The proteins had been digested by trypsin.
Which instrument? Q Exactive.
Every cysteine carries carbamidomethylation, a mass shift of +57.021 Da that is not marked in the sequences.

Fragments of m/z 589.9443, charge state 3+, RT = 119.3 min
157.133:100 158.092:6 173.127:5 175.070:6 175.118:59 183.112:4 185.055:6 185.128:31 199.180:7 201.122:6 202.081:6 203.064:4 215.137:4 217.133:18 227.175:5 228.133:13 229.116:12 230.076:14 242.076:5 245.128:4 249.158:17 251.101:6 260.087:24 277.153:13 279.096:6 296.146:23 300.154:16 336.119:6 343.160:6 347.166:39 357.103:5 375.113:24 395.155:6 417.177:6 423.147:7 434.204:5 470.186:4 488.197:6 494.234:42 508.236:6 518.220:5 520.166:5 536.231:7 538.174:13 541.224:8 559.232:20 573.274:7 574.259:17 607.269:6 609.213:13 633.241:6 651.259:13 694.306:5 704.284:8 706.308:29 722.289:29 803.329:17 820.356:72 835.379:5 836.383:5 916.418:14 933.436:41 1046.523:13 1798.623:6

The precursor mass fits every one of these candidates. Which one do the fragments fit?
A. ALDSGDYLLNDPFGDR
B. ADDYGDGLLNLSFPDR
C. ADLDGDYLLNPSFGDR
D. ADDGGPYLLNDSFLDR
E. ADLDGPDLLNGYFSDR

The answer is ALDSGDYLLNDPFGDR, option A. For the b and y ions, the match counts are 13 for A, 1 for B, 4 for C, 1 for D and 2 for E.

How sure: confident, 99%
Assignments: a2 157.133 | y1-NH3 158.092 | int. DS-CO 175.070 | y1 175.118 | int. DS-H2O 185.055 | b2 185.128 | int. LL-CO 199.180 | int. LD-CO 201.122 | int. ND-CO 202.081 | int. DS 203.064 | int. PF-CO 217.133 | int. LL 227.175 | int. LN 228.133 | int. LD 229.116 | int. ND 230.076 | int. DSG-H2O 242.076 | int. PF 245.128 | int. YL-CO 249.158 | int. DY-CO 251.101 | int. DSG 260.087 | int. YL 277.153 | int. DY 279.096 | y5++ 296.146 | b3 300.154 | int. GDY 336.119 | int. LND 343.160 | y3 347.166 | int. DSGD 375.113 | int. DPFG 417.177 | int. SGDY 423.147 | y4 494.234 | b6-H2O 541.224 | b6 559.232 | y5-H2O 573.274 | y5-NH3 574.259 | b7-H2O 704.284 | y6 706.308 | b7 722.289 | y7-NH3 803.329 | y7 820.356 | b8 835.379 | b8 isotope 836.383 | y8-NH3 916.418 | y8 933.436 | y9 1046.523